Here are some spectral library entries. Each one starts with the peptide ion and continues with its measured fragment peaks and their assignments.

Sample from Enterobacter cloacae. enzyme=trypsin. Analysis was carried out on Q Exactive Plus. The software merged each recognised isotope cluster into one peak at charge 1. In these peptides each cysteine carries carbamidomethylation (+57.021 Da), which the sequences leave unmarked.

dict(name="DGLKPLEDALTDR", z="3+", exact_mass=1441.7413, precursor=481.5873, peaks=[(102.056,0.186,"immonium E"),(110.072,0.091),(115.087,0.047),(120.081,0.263),(127.087,0.033),(129.103,0.529),(130.066,0.045),(130.087,0.046),(136.076,0.140),(141.066,0.050),(143.119,0.041),(145.061,0.070,"a_2"),(147.113,0.068),(157.134,0.069,"internal AL-CO"),(158.093,0.060,"y_1-NH3"),(159.077,0.109,"internal DA-CO"),(173.056,0.105,"b_2"),(175.119,0.507,"y_1"),(183.150,0.081,"internal PL-CO"),(185.129,0.040,"internal AL"),(187.072,0.069,"internal DA"),(187.145,0.161,"internal LT-CO"),(197.129,0.032,"internal LT-H2O"),(201.125,0.039),(211.145,0.049,"internal PL"),(215.139,0.066,"internal LT"),(240.134,0.046),(249.161,0.033),(252.643,0.034,"y_4++"),(258.146,0.045,"a_3"),(273.120,0.056,"y_2-NH3"),(286.140,0.065,"b_3"),(290.147,0.112,"y_2"),(298.693,0.034),(339.241,0.043,"internal LKP"),(340.190,0.077,"internal PLE"),(347.167,0.039),(348.147,0.046),(374.169,0.050,"y_3-NH3"),(391.194,1.000,"y_3"),(455.214,0.098,"internal PLED"),(468.282,0.053,"internal KPLE"),(486.271,0.034,"y_4-H2O"),(504.280,0.718,"y_4"),(511.287,0.055,"b_5"),(516.238,0.034),(526.252,0.059,"internal PLEDA"),(575.317,0.349,"y_5"),(579.318,0.040,"y_10++"),(583.311,0.175),(624.373,0.208,"b_6"),(654.344,0.052),(690.343,0.382,"y_6"),(694.343,0.043),(735.389,0.041),(748.435,0.096),(753.416,0.071,"b_7"),(801.376,0.039,"y_7-H2O"),(819.387,0.092,"y_7"),(868.443,0.291,"b_8"),(939.479,0.118,"b_9"),(1029.508,0.036),(1029.523,0.040,"y_9"),(1221.519,0.107)])
How sure: 99%

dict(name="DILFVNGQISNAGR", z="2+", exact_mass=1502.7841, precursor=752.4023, peaks=[(110.072,0.085),(120.081,0.289,"immonium F"),(127.087,0.067),(129.103,0.098),(130.066,0.035),(136.076,0.256),(147.113,0.041),(159.092,0.090),(175.120,0.112,"y_1"),(183.150,0.025),(185.165,0.036),(186.088,0.042,"internal GQ"),(187.144,0.030),(199.181,0.035,"internal IL-CO"),(201.124,0.347,"a_2"),(214.119,0.030,"internal VN"),(219.150,0.076,"internal FV-CO"),(227.176,0.033,"internal IL"),(229.119,0.589,"b_2"),(232.141,0.065,"y_2"),(233.165,0.162,"internal LF-CO"),(246.157,0.034),(247.144,0.030,"internal FV"),(261.160,0.169,"internal LF"),(272.173,0.032),(278.114,0.033),(303.178,0.045,"y_3"),(342.203,0.583,"b_3"),(402.238,0.026),(417.222,0.041,"y_4"),(461.279,0.031,"a_4"),(475.253,0.029),(489.272,0.166,"b_4"),(504.254,0.236,"y_5"),(599.355,0.092),(617.338,0.199,"y_6"),(687.375,0.038),(688.381,0.072),(745.396,0.082,"y_7"),(762.406,0.037),(785.382,0.031),(802.420,0.363,"y_8"),(816.414,0.041),(817.428,0.052),(818.413,0.033),(881.408,0.030),(888.455,0.086),(898.438,0.028),(899.435,0.136,"y_9-NH3"),(916.461,1.000,"y_9"),(949.465,0.028),(989.505,0.232),(998.504,0.070,"y_10-NH3"),(999.490,0.026),(1015.531,0.681,"y_10"),(1017.519,0.037),(1030.547,0.035),(1062.540,0.039),(1102.586,0.074),(1145.563,0.072,"y_11-NH3"),(1162.599,0.462,"y_11"),(1164.584,0.036),(1275.699,0.090),(1503.855,0.056)])
How sure: 99%

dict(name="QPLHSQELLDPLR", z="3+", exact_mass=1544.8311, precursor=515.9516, peaks=[(110.072,0.110,"immonium H"),(120.081,0.139),(127.087,0.049),(129.103,0.238),(130.087,0.049),(136.076,0.158),(147.113,0.082),(169.098,0.039),(171.150,0.181),(175.119,0.250,"y_1"),(185.092,0.045,"internal DP-CO"),(187.108,0.038),(193.132,0.054,"y_3++"),(199.145,0.042),(199.181,0.169,"internal LL-CO"),(201.124,0.047,"internal LD-CO"),(213.087,0.061,"internal DP"),(215.140,0.097,"internal EL-CO"),(227.103,0.063),(227.176,0.118,"internal LL"),(229.118,0.049,"internal LD"),(243.134,0.124,"internal EL"),(258.146,0.051),(368.230,0.057,"y_3-NH3"),(384.689,0.053),(385.256,1.000,"y_3"),(393.226,0.038),(431.241,0.042),(457.771,0.041),(458.245,0.090),(459.236,0.079,"b_4-NH3"),(500.284,0.265,"y_4"),(546.272,0.070,"b_5-NH3"),(550.300,0.054),(556.297,0.111),(558.380,0.085),(563.297,0.066,"b_5"),(574.263,0.038),(599.378,0.086),(613.369,0.324,"y_5"),(621.335,0.053),(645.343,0.101),(655.333,0.046),(656.316,0.045),(671.317,0.094),(673.335,0.077),(673.344,0.086,"b_6-H2O"),(674.329,0.155,"b_6-NH3"),(718.391,0.324),(726.455,0.115,"y_6"),(768.369,0.070),(774.388,0.120),(802.384,0.351,"b_7-H2O"),(803.370,0.393,"b_7-NH3"),(805.422,0.320),(805.431,0.053),(855.500,0.094,"y_7"),(914.538,0.060),(915.484,0.055),(916.457,0.129,"b_8-NH3"),(918.501,0.064),(956.519,0.129),(1084.624,0.081),(1703.997,0.082)])
How sure: 99%

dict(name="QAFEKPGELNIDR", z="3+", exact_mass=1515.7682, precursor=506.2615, peaks=[(72.082,0.203),(74.061,0.115),(84.045,0.147,"immonium E-H2O"),(84.082,0.182,"immonium K-NH3"),(86.097,0.941,"immonium L/I"),(88.040,0.042,"immonium D"),(91.058,0.062),(101.072,0.135,"a_1"),(102.056,0.103,"immonium E"),(110.072,0.163),(120.081,0.281,"immonium F"),(127.087,0.050),(129.103,0.378),(130.087,0.070),(136.076,0.118),(143.118,0.042),(147.113,0.094),(149.046,0.035),(154.098,0.066),(155.082,0.101),(159.092,0.044),(167.056,0.105),(168.056,0.041),(169.050,0.034),(172.108,0.044,"a_2"),(175.119,0.211,"y_1"),(182.093,0.076,"b_2-H2O"),(187.109,0.101),(187.144,1.000),(199.181,0.139),(215.139,0.176),(240.135,0.084),(244.166,0.244),(272.161,0.036),(299.063,0.052),(300.063,0.073),(301.059,0.224),(310.176,0.036),(347.973,0.039),(355.199,0.053,"internal EKP"),(403.230,0.042,"y_3"),(418.036,0.070),(418.990,0.037),(419.995,0.152),(428.215,0.047),(434.181,0.040),(517.273,0.174,"y_4"),(539.279,0.043),(557.252,0.063),(557.335,0.040),(566.257,0.043),(586.298,0.033,"b_5-H2O"),(630.359,0.071,"y_5"),(672.360,0.042),(743.389,0.036),(797.366,0.050),(798.399,0.058,"y_7-H2O"),(800.416,0.508),(816.420,0.078,"y_7"),(840.347,0.036),(913.478,0.346,"y_8"),(1041.563,0.041,"y_9"),(1161.550,0.038),(1498.762,0.187)])
How sure: 99%

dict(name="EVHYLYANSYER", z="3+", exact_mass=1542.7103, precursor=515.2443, peaks=[(110.072,0.146,"immonium H"),(120.082,0.073),(129.103,0.070),(136.076,1.000,"immonium Y"),(143.119,0.034),(157.134,0.042),(158.093,0.052,"y_1-NH3"),(169.134,0.180),(175.120,0.333,"y_1"),(183.114,0.037),(185.130,0.035),(185.166,0.070),(186.088,0.041,"internal AN"),(197.129,0.059),(199.181,0.384),(201.125,0.053,"a_2"),(223.109,0.051),(227.176,0.133),(228.135,0.038),(269.126,0.039),(286.152,0.037,"y_2-H2O"),(287.135,0.037,"y_2-NH3"),(301.131,0.070,"internal HY"),(304.163,0.238,"y_2"),(348.168,0.144,"b_3-H2O"),(366.179,0.274,"b_3"),(389.203,0.075),(396.206,0.042),(414.218,0.038,"internal HYL"),(467.228,0.268,"y_3"),(475.267,0.062),(483.234,0.091),(501.250,0.060,"a_4"),(503.298,0.050),(511.233,0.240,"b_4-H2O"),(529.243,0.250,"b_4"),(530.257,0.080),(554.260,0.453,"y_4"),(588.348,0.117),(596.323,0.121),(614.335,0.130,"a_5"),(624.318,0.248,"b_5-H2O"),(642.329,0.361,"b_5"),(650.289,0.068,"y_5-H2O"),(651.278,0.299,"y_5-NH3"),(668.302,0.454,"y_5"),(675.344,0.101),(717.395,0.057),(722.314,0.270,"y_6-NH3"),(732.345,0.052),(739.341,0.194,"y_6"),(761.419,0.323),(777.400,0.055),(787.394,0.256),(804.422,0.489),(805.409,0.212),(806.399,0.073),(833.412,0.325),(845.428,0.078),(876.431,0.070,"b_7"),(915.481,0.037),(917.509,0.050),(918.428,0.078),(1113.653,0.052)])
How sure: 99%